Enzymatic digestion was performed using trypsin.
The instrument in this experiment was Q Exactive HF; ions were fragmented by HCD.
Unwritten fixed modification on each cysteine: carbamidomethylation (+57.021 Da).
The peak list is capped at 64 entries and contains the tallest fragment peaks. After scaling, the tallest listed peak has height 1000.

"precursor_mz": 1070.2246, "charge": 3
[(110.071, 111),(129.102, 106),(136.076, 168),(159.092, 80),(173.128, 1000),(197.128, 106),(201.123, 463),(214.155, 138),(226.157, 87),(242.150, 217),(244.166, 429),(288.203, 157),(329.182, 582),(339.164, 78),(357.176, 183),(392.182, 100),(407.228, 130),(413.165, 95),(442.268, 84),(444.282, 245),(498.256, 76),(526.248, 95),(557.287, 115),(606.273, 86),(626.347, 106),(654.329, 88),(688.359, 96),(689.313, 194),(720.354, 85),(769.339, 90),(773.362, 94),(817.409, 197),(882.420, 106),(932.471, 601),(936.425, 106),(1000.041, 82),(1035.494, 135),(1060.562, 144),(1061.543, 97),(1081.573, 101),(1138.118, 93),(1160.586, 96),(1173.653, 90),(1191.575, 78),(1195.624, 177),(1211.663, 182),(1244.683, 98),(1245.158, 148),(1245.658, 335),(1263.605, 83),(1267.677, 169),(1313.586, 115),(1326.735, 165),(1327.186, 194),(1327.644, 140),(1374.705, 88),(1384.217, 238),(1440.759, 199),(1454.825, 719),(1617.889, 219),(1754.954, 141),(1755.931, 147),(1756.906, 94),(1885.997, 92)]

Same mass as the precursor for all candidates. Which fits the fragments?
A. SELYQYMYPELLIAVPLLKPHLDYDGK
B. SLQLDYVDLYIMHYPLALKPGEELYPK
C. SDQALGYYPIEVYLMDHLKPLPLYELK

B.

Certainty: 99%
Peak assignments: y2 244.166; y3 407.228; y8 932.471; y9 1060.562; y10 1173.653; y11 1244.683; y13 1454.825; y14 1617.889; y15 1754.954; y16 1885.997; y17^2+ 1000.041; y18^2+ 1081.573; y19^2+ 1138.118; y20^2+ 1195.624; y21^2+ 1245.158; y23^2+ 1384.217; y24^2+ 1440.759; b2 201.123; b3 329.182; b4 442.268; b5 557.287; b6 720.354; y1-18 129.102; y2-18 226.157; y7-18 817.409; a2 173.128; internal LQ-28 214.155; internal LQ 242.150; internal QLD 357.176; internal LDY 392.182; internal PGEE 413.165; internal PGEEL 526.248; internal PGEELY 689.313; immonium H 110.071; immonium Y 136.076; y21^2+ 13C 1245.658